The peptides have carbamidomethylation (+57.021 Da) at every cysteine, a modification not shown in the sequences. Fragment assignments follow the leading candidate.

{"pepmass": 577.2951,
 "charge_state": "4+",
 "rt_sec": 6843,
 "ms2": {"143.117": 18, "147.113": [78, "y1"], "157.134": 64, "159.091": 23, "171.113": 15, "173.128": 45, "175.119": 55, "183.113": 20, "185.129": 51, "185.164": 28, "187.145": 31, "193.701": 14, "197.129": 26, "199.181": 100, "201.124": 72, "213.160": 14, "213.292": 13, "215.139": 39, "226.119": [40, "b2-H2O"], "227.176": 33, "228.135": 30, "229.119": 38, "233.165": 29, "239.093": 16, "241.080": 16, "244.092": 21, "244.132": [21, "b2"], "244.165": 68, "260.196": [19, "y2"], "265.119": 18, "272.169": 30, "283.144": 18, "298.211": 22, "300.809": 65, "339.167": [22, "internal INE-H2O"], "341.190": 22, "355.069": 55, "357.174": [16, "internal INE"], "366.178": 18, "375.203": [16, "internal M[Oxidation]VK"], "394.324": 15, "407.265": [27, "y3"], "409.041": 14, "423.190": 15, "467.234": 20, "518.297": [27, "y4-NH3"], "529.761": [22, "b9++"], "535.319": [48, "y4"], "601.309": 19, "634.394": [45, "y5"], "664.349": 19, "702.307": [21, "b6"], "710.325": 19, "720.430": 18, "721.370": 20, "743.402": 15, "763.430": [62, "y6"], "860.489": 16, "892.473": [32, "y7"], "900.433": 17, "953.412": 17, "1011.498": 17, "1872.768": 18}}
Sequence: KDPDM[Oxidation]VKDIINEEEVQFLK
Certainty: confident
Calculated monoisotopic mass: 2305.1512 Da
Mass error: +0.1 ppm
Intensity explained: 26%
Cleavages seen: 10 of 18
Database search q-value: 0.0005
Protein: Alanine--tRNA ligase, cytoplasmic (Aars1, P50475)
Neutral mass: 2305.151 Da
Stretches of unproven order: K1-D2, P3-V6, K7-I9, I10-E12

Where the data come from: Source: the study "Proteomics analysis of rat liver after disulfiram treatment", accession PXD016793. The sample was sourced from Rattus norvegicus. The sample: strain: Sprague-Dawley; material: liver; treatment: disulfiram; dose: 100 mg/kg body weight; medium: standard diet; time: 12 weeks. Digestion protease: trypsin. Tandem mass spectra were obtained on Q Exactive by means of HCD fragmentation.